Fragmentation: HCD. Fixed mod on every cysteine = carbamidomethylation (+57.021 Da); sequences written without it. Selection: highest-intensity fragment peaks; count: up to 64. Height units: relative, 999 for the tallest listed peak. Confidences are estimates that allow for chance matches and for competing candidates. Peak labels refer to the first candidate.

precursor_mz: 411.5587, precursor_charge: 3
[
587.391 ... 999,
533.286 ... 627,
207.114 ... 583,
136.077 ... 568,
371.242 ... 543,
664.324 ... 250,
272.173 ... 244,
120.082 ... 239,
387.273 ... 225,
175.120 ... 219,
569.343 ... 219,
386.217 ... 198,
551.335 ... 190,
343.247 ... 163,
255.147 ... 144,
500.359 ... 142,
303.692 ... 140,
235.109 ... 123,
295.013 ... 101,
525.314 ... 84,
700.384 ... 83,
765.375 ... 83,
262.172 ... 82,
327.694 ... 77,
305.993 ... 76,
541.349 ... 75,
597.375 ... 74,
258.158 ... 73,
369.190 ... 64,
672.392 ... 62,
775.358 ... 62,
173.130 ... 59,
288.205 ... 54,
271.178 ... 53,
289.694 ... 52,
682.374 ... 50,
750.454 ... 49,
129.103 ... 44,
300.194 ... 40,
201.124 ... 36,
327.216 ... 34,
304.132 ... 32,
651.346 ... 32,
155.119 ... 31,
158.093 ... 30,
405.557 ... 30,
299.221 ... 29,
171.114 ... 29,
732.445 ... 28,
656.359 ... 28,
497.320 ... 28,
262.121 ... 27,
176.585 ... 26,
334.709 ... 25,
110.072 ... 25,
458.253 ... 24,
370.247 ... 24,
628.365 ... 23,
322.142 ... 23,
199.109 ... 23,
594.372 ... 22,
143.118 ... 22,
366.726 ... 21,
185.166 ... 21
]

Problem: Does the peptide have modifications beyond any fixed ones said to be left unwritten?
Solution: The answer is no.

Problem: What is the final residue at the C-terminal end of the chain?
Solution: Arginine (R).

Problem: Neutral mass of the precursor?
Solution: Mass (neutral) 1231.654 Da, computed as (m/z − 1.00728) × 3.

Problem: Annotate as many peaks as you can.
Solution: y1 (175.120), y2 (272.173), y3 (386.217), y4 (533.286), y5 (664.324), y6 (765.375), b2 (258.158), b3 (371.242), b5 (569.343), b6 (700.384), y1-NH3 (158.093), y2-NH3 (255.147), y3-NH3 (369.190), b5-H2O (551.335), b6-H2O (682.374), a3 (343.247), a5 (541.349), a6 (672.392), precursor-H2O^3+ (405.557), internal PT-CO (171.114), internal PT (199.109), internal FN (262.121), Imm-F (120.082)

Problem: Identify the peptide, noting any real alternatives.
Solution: RTIPTMFNPR
Match probability: 99%

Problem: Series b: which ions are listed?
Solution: b2, b3, b5 and b6.